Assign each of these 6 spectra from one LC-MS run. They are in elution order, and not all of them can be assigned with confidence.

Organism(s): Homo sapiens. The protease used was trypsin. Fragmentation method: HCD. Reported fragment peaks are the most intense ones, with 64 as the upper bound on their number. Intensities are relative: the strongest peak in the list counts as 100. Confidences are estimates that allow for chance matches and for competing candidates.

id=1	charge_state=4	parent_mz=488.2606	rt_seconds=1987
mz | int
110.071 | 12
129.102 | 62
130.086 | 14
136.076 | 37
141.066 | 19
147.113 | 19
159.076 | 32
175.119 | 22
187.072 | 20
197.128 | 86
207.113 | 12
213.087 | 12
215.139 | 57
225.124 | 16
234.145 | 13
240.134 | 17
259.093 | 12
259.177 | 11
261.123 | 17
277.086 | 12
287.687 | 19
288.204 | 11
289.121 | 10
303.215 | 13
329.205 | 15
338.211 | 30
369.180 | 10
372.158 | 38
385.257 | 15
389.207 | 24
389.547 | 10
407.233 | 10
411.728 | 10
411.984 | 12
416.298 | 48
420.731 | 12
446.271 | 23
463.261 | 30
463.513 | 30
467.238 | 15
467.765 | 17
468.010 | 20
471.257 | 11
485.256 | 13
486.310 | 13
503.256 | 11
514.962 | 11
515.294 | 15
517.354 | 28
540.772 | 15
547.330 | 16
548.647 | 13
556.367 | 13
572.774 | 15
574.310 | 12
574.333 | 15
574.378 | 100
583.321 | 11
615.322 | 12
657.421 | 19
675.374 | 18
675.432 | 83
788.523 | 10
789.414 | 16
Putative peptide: ELM[Oxidation]EEKKEEITGTLRK (90%)
Modifications: oxidation on M3
Intensity explained: 24%
Backbone bonds with an ion: 6 of 15
Source protein: Talin-1 (TLN1, Q9Y490)
Position in protein: 132-147
Neutral mass: 1949.013 Da
Peak annotations:
m/z 129.102: y1-H2O
m/z 130.086: y1-NH3
m/z 147.113: y1
m/z 215.139: a2
m/z 225.124: b2-H2O
m/z 259.177: y4++
m/z 287.687: y5++
m/z 303.215: y2
m/z 329.205: y6-H2O++
m/z 338.211: y6++
m/z 372.158: b3-H2O
m/z 416.298: y3

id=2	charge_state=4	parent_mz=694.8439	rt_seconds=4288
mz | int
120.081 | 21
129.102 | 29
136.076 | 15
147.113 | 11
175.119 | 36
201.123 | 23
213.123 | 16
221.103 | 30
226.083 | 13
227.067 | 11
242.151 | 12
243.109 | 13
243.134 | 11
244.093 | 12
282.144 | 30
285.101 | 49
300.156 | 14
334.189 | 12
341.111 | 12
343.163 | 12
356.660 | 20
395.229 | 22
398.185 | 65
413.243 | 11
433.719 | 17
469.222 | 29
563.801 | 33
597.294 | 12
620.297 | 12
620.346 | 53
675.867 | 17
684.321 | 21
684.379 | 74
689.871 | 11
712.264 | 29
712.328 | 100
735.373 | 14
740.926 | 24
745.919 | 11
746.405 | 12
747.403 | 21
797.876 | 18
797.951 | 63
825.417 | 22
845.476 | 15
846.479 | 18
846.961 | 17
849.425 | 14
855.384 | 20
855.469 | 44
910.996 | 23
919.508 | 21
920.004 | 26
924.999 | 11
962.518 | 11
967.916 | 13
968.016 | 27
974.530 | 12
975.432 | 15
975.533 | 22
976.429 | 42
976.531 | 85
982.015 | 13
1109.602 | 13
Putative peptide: M[Oxidation]HIAQDINQDNLQLFLNSYNGRR (90%)
Modifications: oxidation on M1
Intensity explained: 20%
Backbone bonds with an ion: 6 of 22
Source protein: Protein NDRG3 (NDRG3, Q9UGV2)
Position in protein: 211-233
Neutral mass: 2775.346 Da
Peak annotations:
m/z 120.081: immonium F
m/z 136.076: immonium Y
m/z 175.119: y1
m/z 221.103: b2-CH4SO
m/z 243.134: y4-NH3++
m/z 285.101: b2
m/z 334.189: b3-CH4SO
m/z 356.660: b6++
m/z 398.185: b3
m/z 433.719: y7++
m/z 469.222: b4

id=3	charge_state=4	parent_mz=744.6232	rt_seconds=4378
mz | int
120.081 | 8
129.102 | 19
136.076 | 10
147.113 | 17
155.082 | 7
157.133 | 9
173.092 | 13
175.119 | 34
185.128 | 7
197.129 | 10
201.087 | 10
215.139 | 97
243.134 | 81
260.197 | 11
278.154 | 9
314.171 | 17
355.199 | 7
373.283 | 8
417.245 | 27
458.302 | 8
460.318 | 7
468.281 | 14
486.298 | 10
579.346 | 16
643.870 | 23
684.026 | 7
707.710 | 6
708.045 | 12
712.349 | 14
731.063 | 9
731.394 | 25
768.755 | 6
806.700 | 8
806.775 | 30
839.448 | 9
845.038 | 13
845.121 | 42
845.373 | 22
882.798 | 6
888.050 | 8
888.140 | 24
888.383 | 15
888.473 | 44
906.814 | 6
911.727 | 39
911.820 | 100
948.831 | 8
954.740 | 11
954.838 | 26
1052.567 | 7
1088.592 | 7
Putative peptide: LEAENN[Deamidated]LAAYRQEADEATLARLDLER (25%); LEAEN[Deamidated]NLAAYRQEADEATLARLDLER (20%); LEAENNLAAYRQ[Deamidated]EADEATLARLDLER (15%)
Neutral mass: 2974.464 Da
Peak annotations for the leading candidate:
m/z 136.076: immonium Y
m/z 175.119: y1
m/z 215.139: a2
m/z 243.134: b2
m/z 314.171: b3
m/z 417.245: y3

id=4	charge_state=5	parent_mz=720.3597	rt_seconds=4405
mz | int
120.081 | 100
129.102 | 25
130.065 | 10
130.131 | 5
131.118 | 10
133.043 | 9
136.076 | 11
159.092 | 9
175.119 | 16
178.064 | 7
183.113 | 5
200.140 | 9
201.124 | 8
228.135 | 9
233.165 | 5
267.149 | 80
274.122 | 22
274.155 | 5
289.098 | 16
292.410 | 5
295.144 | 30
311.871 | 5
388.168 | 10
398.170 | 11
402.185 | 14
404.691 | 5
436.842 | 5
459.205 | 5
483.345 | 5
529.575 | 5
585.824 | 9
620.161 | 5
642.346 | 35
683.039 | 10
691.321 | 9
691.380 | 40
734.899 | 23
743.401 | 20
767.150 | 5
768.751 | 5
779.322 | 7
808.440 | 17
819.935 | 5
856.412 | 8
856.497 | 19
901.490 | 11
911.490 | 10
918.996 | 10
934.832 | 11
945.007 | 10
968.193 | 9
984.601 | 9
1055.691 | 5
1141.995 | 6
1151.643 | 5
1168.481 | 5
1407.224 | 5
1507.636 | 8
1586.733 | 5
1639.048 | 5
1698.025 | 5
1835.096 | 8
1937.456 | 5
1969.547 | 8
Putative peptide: FFLC[Carbamidomethyl]QVAGDAKDKDISWFSPNGEKLTPNQQR via the M+1 peak (60%)
Neutral mass: 3596.762 Da (M+1 peak)
Peak annotations:
m/z 120.081: immonium F
m/z 133.043: immonium C(cam)
m/z 159.092: immonium W
m/z 175.119: y1
m/z 228.135: VAG internal
m/z 267.149: a2
m/z 295.144: b2
m/z 388.168: C[Carbamidomethyl]QV internal
m/z 459.205: C[Carbamidomethyl]QVA internal
m/z 585.824: y10++
m/z 1586.733: y28-NH3++

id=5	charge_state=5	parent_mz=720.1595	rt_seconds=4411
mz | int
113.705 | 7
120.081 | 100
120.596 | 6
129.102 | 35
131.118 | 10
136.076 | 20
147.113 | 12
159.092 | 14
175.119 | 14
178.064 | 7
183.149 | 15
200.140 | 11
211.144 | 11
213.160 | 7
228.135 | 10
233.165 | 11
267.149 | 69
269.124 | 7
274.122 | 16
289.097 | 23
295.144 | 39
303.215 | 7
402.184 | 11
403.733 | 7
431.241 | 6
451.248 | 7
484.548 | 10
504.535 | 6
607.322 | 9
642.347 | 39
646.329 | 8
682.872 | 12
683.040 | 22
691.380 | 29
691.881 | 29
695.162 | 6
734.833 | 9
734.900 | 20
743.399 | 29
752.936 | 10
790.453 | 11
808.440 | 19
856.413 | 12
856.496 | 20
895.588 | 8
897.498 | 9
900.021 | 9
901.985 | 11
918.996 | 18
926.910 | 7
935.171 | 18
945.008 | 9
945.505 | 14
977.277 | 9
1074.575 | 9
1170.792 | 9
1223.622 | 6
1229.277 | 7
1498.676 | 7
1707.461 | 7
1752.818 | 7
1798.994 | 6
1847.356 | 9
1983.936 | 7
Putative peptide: FFLC[Carbamidomethyl]QVAGDAKDKDISWFSPNGEKLTPNQQR (60%)
Neutral mass: 3595.761 Da
Peak annotations:
m/z 120.081: immonium F
m/z 159.092: immonium W
m/z 175.119: y1
m/z 228.135: VAG internal
m/z 267.149: a2
m/z 269.124: PNG internal
m/z 295.144: b2
m/z 431.241: y3

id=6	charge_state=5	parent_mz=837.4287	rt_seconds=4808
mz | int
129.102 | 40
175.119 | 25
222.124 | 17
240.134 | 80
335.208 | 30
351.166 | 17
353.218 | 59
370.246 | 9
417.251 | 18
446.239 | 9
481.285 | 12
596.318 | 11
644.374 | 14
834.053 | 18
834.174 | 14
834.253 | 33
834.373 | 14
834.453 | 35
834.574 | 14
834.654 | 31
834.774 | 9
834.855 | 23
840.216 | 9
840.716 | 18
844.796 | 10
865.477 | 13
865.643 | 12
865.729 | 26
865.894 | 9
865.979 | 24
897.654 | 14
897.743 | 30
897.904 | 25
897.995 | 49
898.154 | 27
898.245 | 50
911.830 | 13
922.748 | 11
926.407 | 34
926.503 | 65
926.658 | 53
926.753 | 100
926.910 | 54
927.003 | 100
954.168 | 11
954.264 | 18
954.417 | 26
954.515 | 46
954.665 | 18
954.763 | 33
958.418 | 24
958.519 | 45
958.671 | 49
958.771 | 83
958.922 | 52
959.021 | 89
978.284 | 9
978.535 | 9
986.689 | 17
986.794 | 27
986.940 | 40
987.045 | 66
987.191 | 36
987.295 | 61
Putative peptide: [Gln->pyro-Glu]-QKLQDETNLRLEAENNLAAYRQEADEATLARLDLER (60%)
Neutral mass: 4182.107 Da
Peak annotations:
m/z 175.119: y1
m/z 222.124: b2-H2O
m/z 240.134: b2
m/z 335.208: b3-H2O
m/z 353.218: b3